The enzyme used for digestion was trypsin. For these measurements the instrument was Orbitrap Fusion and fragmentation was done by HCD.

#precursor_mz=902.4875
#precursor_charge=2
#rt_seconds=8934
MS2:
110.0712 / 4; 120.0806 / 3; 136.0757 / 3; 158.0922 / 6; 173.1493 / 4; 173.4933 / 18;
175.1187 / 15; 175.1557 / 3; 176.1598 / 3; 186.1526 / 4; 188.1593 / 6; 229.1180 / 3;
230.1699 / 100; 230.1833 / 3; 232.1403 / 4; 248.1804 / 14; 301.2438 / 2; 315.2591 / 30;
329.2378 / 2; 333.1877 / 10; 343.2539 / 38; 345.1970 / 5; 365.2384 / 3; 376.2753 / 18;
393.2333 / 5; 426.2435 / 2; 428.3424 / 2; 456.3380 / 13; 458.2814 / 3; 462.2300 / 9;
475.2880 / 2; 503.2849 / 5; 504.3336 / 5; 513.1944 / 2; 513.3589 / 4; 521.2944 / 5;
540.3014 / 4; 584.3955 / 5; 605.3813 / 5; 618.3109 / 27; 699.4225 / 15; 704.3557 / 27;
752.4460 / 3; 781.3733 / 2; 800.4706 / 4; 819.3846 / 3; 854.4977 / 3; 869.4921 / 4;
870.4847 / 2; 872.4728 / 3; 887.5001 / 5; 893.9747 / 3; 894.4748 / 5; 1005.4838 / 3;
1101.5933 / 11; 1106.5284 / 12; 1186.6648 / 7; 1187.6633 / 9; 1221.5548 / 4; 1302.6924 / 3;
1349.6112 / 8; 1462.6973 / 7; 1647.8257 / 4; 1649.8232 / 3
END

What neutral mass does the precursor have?
1802.960 Da, the result of (m/z minus 1.00728) times 2.

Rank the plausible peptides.
(tmt)-IC(cam)DYGLTFTQK(tmt)
Certainty: 99%
Could also be: nothing close

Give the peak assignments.
120.0806 -> Imm-F, 136.0757 -> Imm-Y, 230.1699 -> intact tag, 315.2591 -> a1, 343.2539 -> b1, 376.2753 -> y1, 475.2880 -> a2, 503.2849 -> b2, 504.3336 -> y2, 605.3813 -> y3, 618.3109 -> b3, 752.4460 -> y4, 781.3733 -> b4, 893.9747 -> precursor-NH3^2, 894.4748 -> precursor-NH3^2+i, 1186.6648 -> y8, 1187.6633 -> y8+i
Probable second peptide in the scan: (tmt)-ILGADTSVDLEETGR/2 at m/z 902.98, with 175.1187 -> y1, 232.1403 -> y2, 333.1877 -> y3, 456.3380 -> b2, 462.2300 -> y4, 513.3589 -> b3, 584.3955 -> b4, 699.4225 -> b5, 704.3557 -> y6, 800.4706 -> b6, 819.3846 -> y7, 887.5001 -> b7, 1005.4838 -> y9, 1101.5933 -> b9, 1106.5284 -> y10, 1221.5548 -> y11, 1349.6112 -> y13, 1462.6973 -> y14